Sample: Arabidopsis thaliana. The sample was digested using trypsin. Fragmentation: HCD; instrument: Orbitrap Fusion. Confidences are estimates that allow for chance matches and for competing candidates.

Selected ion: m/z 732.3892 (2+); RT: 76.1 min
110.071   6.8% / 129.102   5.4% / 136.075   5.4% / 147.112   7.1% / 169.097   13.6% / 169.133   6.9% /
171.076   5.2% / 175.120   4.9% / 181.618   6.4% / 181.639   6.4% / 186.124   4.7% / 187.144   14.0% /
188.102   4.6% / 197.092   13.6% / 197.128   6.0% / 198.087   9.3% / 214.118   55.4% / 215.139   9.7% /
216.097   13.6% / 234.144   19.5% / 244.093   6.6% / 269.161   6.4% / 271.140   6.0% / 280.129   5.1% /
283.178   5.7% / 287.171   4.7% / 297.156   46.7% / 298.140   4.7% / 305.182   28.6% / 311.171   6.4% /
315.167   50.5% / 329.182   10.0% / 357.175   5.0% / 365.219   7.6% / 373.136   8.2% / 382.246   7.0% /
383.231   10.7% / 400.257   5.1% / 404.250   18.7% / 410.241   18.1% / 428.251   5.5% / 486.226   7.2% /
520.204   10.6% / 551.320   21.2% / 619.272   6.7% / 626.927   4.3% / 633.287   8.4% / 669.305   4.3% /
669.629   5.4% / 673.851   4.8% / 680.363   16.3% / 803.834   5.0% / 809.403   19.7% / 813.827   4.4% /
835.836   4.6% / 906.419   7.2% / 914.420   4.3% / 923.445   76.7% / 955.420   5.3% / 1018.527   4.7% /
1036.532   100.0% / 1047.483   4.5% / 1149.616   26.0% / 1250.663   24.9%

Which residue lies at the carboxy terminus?
Lysine, symbol K.

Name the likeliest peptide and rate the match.
VNTILNEEFVASK (confidence 99%)

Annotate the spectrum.
147.112 [y1]; 234.144 [y2]; 305.182 [y3]; 404.250 [y4]; 551.320 [y5]; 680.363 [y6]; 809.403 [y7]; 923.445 [y8]; 1036.532 [y9]; 1149.616 [y10]; 1250.663 [y11]; 214.118 [b2]; 315.167 [b3]; 428.251 [b4]; 129.102 [y1-H2O]; 906.419 [y8-NH3]; 1018.527 [y9-H2O]; 673.851 [y12-H2O++]; 197.092 [b2-NH3]; 297.156 [b3-H2O]; 298.140 [b3-NH3]; 410.241 [b4-H2O]; 186.124 [a2]; 287.171 [a3]; 400.257 [a4]; 187.144 [int TI-CO]; 188.102 [int NT-CO]; 197.128 [int TI-H2O]; 198.087 [int NT-H2O]; 215.139 [int TI]; 216.097 [int NT]; 244.093 [int NE]; 311.171 [int NTI-H2O]; 329.182 [int NTI]; 357.175 [int LNE]; 373.136 [int NEE]; 520.204 [int NEEF]

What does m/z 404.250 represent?
m/z 404.250, ion y4, the last 4 residues (VASK), charge 1+.

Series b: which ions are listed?
b2, b3 and b4.

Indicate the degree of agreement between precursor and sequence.
theoretical_mz=732.3907; error=-2.0 ppm.

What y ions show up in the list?
y1, y2, y3, y4, y5, y6, y7, y8, y9, y10 and y11.